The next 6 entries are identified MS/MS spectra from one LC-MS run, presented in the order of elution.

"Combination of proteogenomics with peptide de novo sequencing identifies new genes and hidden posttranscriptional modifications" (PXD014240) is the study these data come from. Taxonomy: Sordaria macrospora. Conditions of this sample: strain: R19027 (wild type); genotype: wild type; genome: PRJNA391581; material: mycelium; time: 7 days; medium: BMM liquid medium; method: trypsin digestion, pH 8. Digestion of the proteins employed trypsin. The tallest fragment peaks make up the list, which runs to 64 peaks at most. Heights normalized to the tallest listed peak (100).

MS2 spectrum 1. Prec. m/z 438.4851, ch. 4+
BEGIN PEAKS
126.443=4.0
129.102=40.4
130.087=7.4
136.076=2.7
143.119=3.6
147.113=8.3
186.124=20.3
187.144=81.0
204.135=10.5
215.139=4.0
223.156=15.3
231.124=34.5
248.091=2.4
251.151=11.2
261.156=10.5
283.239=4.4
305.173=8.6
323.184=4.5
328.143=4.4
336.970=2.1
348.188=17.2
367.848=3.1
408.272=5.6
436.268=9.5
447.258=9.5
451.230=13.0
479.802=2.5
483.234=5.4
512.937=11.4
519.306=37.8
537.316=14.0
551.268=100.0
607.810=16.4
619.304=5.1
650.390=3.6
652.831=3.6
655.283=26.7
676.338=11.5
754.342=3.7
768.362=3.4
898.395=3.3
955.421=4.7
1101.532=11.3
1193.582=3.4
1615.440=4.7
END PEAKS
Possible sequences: {"TIGKHIPGRGDGDVSGGK": "99%"}
Explained peaks:
BEGIN PEAKS
126.443=4.0 ?
129.102=40.4 y(1)-H2O
130.087=7.4 y(1)-NH3
136.076=2.7 ?
143.119=3.6 ?
147.113=8.3 y(1)
186.124=20.3 y(2)-H2O
187.144=81.0 a(2)
204.135=10.5 y(2)
215.139=4.0 b(2)
223.156=15.3 int HI-CO
231.124=34.5 ?
248.091=2.4 ?
251.151=11.2 int HI
261.156=10.5 y(3)
283.239=4.4 ?
305.173=8.6 ?
323.184=4.5 int GKH
328.143=4.4 ?
336.970=2.1 ?
348.188=17.2 y(4)
367.848=3.1 y(12)^3
408.272=5.6 ?
436.268=9.5 int IGKH
447.258=9.5 y(5)
451.230=13.0 y(14)^3
479.802=2.5 ?
483.234=5.4 int PGRGD
512.937=11.4 y(16)^3
519.306=37.8 b(5)-H2O
537.316=14.0 b(5)
551.268=100.0 y(12)^2
607.810=16.4 y(13)^2
619.304=5.1 y(7)
650.390=3.6 ?
652.831=3.6 ?
655.283=26.7 ?
676.338=11.5 y(14)^2
754.342=3.7 ?
768.362=3.4 ?
898.395=3.3 ?
955.421=4.7 ?
1101.532=11.3 y(12)
1193.582=3.4 ?
1615.440=4.7 ?
END PEAKS

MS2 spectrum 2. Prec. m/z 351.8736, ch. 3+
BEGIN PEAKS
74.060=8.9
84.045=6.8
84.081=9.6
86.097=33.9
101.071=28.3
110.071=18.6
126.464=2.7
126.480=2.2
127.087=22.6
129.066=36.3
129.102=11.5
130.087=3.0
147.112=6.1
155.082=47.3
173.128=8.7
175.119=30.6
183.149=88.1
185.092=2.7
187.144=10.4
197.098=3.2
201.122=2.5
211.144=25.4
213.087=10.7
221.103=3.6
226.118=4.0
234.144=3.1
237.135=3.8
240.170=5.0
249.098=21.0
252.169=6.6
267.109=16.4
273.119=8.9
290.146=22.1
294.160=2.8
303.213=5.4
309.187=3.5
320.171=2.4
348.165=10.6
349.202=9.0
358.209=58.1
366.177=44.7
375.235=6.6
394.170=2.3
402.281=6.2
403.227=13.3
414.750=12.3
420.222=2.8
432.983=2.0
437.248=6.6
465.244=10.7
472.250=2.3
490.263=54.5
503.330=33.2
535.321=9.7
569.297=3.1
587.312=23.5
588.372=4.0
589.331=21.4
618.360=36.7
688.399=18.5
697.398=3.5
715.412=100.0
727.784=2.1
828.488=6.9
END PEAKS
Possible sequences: {"AGPLPDTVRK": "99%"}
Explained peaks:
BEGIN PEAKS
74.060=8.9 y(1)^2
84.045=6.8 ?
84.081=9.6 K-NH3 immonium
86.097=33.9 L/I immonium
101.071=28.3 a(2)
110.071=18.6 ?
126.464=2.7 ?
126.480=2.2 ?
127.087=22.6 ?
129.066=36.3 b(2)
129.102=11.5 y(1)-H2O
130.087=3.0 y(1)-NH3
147.112=6.1 y(1)
155.082=47.3 ?
173.128=8.7 ?
175.119=30.6 ?
183.149=88.1 ?
185.092=2.7 ?
187.144=10.4 ?
197.098=3.2 ?
201.122=2.5 ?
211.144=25.4 ?
213.087=10.7 ?
221.103=3.6 ?
226.118=4.0 b(3)
234.144=3.1 ?
237.135=3.8 ?
240.170=5.0 ?
249.098=21.0 ?
252.169=6.6 y(4)^2
267.109=16.4 ?
273.119=8.9 ?
290.146=22.1 ?
294.160=2.8 ?
303.213=5.4 y(2)
309.187=3.5 y(8)^3
320.171=2.4 ?
348.165=10.6 ?
349.202=9.0 y(6)-H2O^2
358.209=58.1 y(6)^2
366.177=44.7 ?
375.235=6.6 ?
394.170=2.3 ?
402.281=6.2 y(3)
403.227=13.3 ?
414.750=12.3 y(7)^2
420.222=2.8 ?
432.983=2.0 ?
437.248=6.6 ?
465.244=10.7 ?
472.250=2.3 int DTVR
490.263=54.5 ?
503.330=33.2 y(4)
535.321=9.7 ?
569.297=3.1 ?
587.312=23.5 ?
588.372=4.0 ?
589.331=21.4 ?
618.360=36.7 y(5)
688.399=18.5 ?
697.398=3.5 y(6)-H2O
715.412=100.0 y(6)
727.784=2.1 ?
828.488=6.9 y(7)
END PEAKS

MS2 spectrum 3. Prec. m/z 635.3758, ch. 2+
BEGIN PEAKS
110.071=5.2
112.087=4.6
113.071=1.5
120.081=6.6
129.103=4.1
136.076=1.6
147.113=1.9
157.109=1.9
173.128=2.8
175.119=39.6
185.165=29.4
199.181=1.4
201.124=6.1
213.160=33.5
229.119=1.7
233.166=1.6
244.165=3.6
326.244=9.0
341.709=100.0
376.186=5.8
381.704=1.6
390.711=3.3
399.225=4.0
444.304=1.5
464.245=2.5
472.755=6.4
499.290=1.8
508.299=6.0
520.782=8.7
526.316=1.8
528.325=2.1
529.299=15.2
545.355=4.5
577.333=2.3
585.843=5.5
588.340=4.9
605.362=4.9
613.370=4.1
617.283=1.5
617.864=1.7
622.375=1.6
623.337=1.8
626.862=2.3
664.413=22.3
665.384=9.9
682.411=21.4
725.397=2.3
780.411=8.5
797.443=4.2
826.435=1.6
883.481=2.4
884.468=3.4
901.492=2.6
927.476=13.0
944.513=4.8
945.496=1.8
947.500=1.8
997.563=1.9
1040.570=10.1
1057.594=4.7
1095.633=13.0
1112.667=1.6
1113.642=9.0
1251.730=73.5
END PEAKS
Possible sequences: {"VIIFDHTIRR": "99%"}
Explained peaks:
BEGIN PEAKS
110.071=5.2 H immonium
112.087=4.6 R-NH3 immonium
113.071=1.5 ?
120.081=6.6 F immonium
129.103=4.1 ?
136.076=1.6 ?
147.113=1.9 ?
157.109=1.9 y(1)-H2O
173.128=2.8 ?
175.119=39.6 y(1)
185.165=29.4 a(2)
199.181=1.4 ?
201.124=6.1 ?
213.160=33.5 b(2)
229.119=1.7 ?
233.166=1.6 ?
244.165=3.6 ?
326.244=9.0 b(3)
341.709=100.0 y(5)^2
376.186=5.8 int IFD
381.704=1.6 ?
390.711=3.3 y(6)-NH3^2
399.225=4.0 y(6)^2
444.304=1.5 y(3)
464.245=2.5 y(7)-NH3^2
472.755=6.4 y(7)^2
499.290=1.8 ?
508.299=6.0 int HTIR
520.782=8.7 y(8)-NH3^2
526.316=1.8 ?
528.325=2.1 y(4)-NH3
529.299=15.2 y(8)^2
545.355=4.5 y(4)
577.333=2.3 y(9)-NH3^2
585.843=5.5 y(9)^2
588.340=4.9 b(5)
605.362=4.9 ?
613.370=4.1 ?
617.283=1.5 ?
617.864=1.7 ?
622.375=1.6 ?
623.337=1.8 ?
626.862=2.3 parent-NH3^2
664.413=22.3 ?
665.384=9.9 y(5)-NH3
682.411=21.4 y(5)
725.397=2.3 b(6)
780.411=8.5 y(6)-NH3
797.443=4.2 y(6)
826.435=1.6 ?
883.481=2.4 ?
884.468=3.4 ?
901.492=2.6 ?
927.476=13.0 y(7)-NH3
944.513=4.8 y(7)
945.496=1.8 ?
947.500=1.8 ?
997.563=1.9 ?
1040.570=10.1 y(8)-NH3
1057.594=4.7 y(8)
1095.633=13.0 b(9)
1112.667=1.6 ?
1113.642=9.0 ?
1251.730=73.5 ?
END PEAKS

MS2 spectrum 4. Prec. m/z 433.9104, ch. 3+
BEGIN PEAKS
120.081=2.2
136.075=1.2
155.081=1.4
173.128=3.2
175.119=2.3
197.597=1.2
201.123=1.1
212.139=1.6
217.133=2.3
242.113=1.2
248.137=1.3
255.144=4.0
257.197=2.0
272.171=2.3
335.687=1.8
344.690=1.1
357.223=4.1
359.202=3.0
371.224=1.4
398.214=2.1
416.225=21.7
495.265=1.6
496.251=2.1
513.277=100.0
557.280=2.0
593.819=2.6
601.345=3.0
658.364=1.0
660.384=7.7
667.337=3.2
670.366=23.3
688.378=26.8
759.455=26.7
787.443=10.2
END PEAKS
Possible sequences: {"ISRPFSVPGSPR": "99%"}
Explained peaks:
BEGIN PEAKS
120.081=2.2 F immonium
136.075=1.2 ?
155.081=1.4 int PG
173.128=3.2 a(2)
175.119=2.3 y(1)
197.597=1.2 ?
201.123=1.1 b(2)
212.139=1.6 ?
217.133=2.3 ?
242.113=1.2 int PGS
248.137=1.3 y(5)-H2O^2
255.144=4.0 y(2)-NH3
257.197=2.0 ?
272.171=2.3 y(2)
335.687=1.8 b(6)-H2O^2
344.690=1.1 b(6)^2
357.223=4.1 b(3)
359.202=3.0 y(3)
371.224=1.4 ?
398.214=2.1 y(4)-H2O
416.225=21.7 y(4)
495.265=1.6 y(5)-H2O
496.251=2.1 y(5)-NH3
513.277=100.0 y(5)
557.280=2.0 ?
593.819=2.6 y(11)^2
601.345=3.0 b(5)
658.364=1.0 ?
660.384=7.7 a(6)
667.337=3.2 ?
670.366=23.3 b(6)-H2O
688.378=26.8 b(6)
759.455=26.7 a(7)
787.443=10.2 b(7)
END PEAKS

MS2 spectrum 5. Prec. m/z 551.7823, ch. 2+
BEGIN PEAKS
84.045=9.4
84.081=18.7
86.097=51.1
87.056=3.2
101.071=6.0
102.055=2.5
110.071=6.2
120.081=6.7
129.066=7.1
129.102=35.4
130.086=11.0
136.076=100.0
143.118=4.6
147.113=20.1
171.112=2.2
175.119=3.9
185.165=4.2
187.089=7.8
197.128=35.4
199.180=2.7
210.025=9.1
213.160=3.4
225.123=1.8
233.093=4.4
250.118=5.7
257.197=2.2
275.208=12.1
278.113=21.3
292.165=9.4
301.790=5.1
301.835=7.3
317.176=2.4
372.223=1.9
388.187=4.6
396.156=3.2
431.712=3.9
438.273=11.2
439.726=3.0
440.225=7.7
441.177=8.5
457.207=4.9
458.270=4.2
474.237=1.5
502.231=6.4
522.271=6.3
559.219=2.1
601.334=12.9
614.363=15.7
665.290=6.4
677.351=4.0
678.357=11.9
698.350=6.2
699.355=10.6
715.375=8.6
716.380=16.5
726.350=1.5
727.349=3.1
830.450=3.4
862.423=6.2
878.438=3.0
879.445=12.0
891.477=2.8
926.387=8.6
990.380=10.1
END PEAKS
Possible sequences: {"[Gln->pyro-Glu]-QIYNYYKK": "99%"}
Explained peaks:
BEGIN PEAKS
84.045=9.4 a(1)
84.081=18.7 K-NH3 immonium
86.097=51.1 L/I immonium
87.056=3.2 N immonium
101.071=6.0 Q immonium
102.055=2.5 ?
110.071=6.2 ?
120.081=6.7 ?
129.066=7.1 ?
129.102=35.4 y(1)-H2O
130.086=11.0 y(1)-NH3
136.076=100.0 Y immonium
143.118=4.6 ?
147.113=20.1 y(1)
171.112=2.2 ?
175.119=3.9 ?
185.165=4.2 ?
187.089=7.8 ?
197.128=35.4 a(2)
199.180=2.7 ?
210.025=9.1 ?
213.160=3.4 ?
225.123=1.8 b(2)
233.093=4.4 ?
250.118=5.7 int YN-CO
257.197=2.2 y(2)-H2O
275.208=12.1 y(2)
278.113=21.3 int YN
292.165=9.4 int YK
301.790=5.1 ?
301.835=7.3 ?
317.176=2.4 ?
372.223=1.9 ?
388.187=4.6 b(3)
396.156=3.2 ?
431.712=3.9 ?
438.273=11.2 y(3)
439.726=3.0 y(6)^2
440.225=7.7 ?
441.177=8.5 int YNY
457.207=4.9 ?
458.270=4.2 ?
474.237=1.5 a(4)
502.231=6.4 b(4)
522.271=6.3 ?
559.219=2.1 ?
601.334=12.9 y(4)
614.363=15.7 ?
665.290=6.4 b(5)
677.351=4.0 ?
678.357=11.9 ?
698.350=6.2 y(5)-NH3
699.355=10.6 ?
715.375=8.6 y(5)
716.380=16.5 ?
726.350=1.5 ?
727.349=3.1 ?
830.450=3.4 ?
862.423=6.2 ?
878.438=3.0 y(6)
879.445=12.0 ?
891.477=2.8 ?
926.387=8.6 ?
990.380=10.1 ?
END PEAKS

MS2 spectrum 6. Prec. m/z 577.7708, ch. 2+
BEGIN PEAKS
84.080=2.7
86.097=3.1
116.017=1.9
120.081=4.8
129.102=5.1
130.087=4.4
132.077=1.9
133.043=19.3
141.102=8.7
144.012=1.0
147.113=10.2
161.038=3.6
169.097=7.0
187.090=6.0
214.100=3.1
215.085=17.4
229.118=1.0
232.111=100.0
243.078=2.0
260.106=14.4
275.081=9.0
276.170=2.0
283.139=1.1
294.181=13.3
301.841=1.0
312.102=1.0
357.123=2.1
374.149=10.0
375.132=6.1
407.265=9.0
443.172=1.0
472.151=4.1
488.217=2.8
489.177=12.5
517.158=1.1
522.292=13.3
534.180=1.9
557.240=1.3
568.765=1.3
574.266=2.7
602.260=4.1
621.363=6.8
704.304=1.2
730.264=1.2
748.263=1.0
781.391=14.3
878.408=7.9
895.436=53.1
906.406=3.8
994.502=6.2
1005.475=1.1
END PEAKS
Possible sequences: {"C[Carbamidomethyl]VNC[Carbamidomethyl]VDLFK": "99%"}
Explained peaks:
BEGIN PEAKS
84.080=2.7 K-NH3 immonium
86.097=3.1 L/I immonium
116.017=1.9 ?
120.081=4.8 F immonium
129.102=5.1 y(1)-H2O
130.087=4.4 y(1)-NH3
132.077=1.9 ?
133.043=19.3 a(1)
141.102=8.7 ?
144.012=1.0 ?
147.113=10.2 y(1)
161.038=3.6 ?
169.097=7.0 ?
187.090=6.0 ?
214.100=3.1 ?
215.085=17.4 ?
229.118=1.0 int DL
232.111=100.0 a(2)
243.078=2.0 ?
260.106=14.4 b(2)
275.081=9.0 int NC[Carbamidomethyl]
276.170=2.0 y(2)-H2O
283.139=1.1 ?
294.181=13.3 y(2)
301.841=1.0 ?
312.102=1.0 ?
357.123=2.1 b(3)-NH3
374.149=10.0 b(3)
375.132=6.1 int C[Carbamidomethyl]VD
407.265=9.0 y(3)
443.172=1.0 ?
472.151=4.1 ?
488.217=2.8 int C[Carbamidomethyl]VDL
489.177=12.5 int NC[Carbamidomethyl]VD
517.158=1.1 b(4)-NH3
522.292=13.3 y(4)
534.180=1.9 b(4)
557.240=1.3 ?
568.765=1.3 parent-H2O^2
574.266=2.7 ?
602.260=4.1 ?
621.363=6.8 y(5)
704.304=1.2 ?
730.264=1.2 b(6)-H2O
748.263=1.0 ?
781.391=14.3 y(6)
878.408=7.9 y(7)-NH3
895.436=53.1 y(7)
906.406=3.8 ?
994.502=6.2 y(8)
1005.475=1.1 ?
END PEAKS